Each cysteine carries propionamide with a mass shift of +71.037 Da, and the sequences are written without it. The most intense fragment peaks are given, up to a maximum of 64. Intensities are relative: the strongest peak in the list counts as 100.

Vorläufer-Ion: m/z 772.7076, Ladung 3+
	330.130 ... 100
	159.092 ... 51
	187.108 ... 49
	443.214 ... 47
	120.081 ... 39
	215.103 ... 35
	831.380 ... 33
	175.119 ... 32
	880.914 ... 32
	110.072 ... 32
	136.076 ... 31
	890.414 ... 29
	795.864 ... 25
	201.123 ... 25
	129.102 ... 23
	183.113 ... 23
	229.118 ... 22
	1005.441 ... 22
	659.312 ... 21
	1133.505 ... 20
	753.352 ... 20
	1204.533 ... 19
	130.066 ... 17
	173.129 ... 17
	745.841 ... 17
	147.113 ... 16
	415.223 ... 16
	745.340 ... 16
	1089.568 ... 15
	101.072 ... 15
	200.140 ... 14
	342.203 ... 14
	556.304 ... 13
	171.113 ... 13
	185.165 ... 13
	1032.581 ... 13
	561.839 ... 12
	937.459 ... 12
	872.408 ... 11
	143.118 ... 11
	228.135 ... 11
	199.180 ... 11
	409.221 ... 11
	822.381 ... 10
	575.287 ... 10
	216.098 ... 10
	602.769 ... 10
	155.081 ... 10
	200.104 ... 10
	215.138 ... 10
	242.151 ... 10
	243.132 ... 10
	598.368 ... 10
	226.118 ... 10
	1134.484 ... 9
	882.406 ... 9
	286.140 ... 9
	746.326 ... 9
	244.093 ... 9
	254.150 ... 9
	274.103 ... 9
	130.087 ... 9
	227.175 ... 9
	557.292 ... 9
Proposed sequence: DVDLIVATGDLAQDHSQEAYR
Certainty: very strong
Modifications: none; Molecular formula: C98H154N28O37; Calculated mass: 2315.1030 Da; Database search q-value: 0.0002; Precursor neutral mass: 2315.101 Da
Ion assignments: 101.07 immonium Q, 110.07 immonium H, 136.08 immonium Y, 143.12 internal-VA-28, 171.11 internal-VA, 175.12 y1, 187.11 a2, 199.18 internal-LI-28, 200.10 internal-AQ, 201.12 internal-DL-28, 215.10 b2, 216.10 internal-SQ, 227.18 internal-LI, 229.12 internal-DL, 244.09 internal-QD, 274.10 internal-TGD, 286.14 internal-GDL, 330.13 b3, 342.20 internal-DLI, 409.22 y3, 443.21 b4, 556.30 b5, 602.77 y10(2+), 659.31 y11(2+), 745.34 y13(2+), 745.84 y13(2+) 13C, 753.35 y6, 795.86 y14(2+), 822.38 y15-18(2+), 831.38 y15(2+), 872.41 y7-18, 880.91 y16(2+), 890.41 y7, 937.46 y17(2+), 1005.44 y8, 1133.51 y9, 1204.53 y10

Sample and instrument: The protease here was trypsin. Spectra from Q Exactive.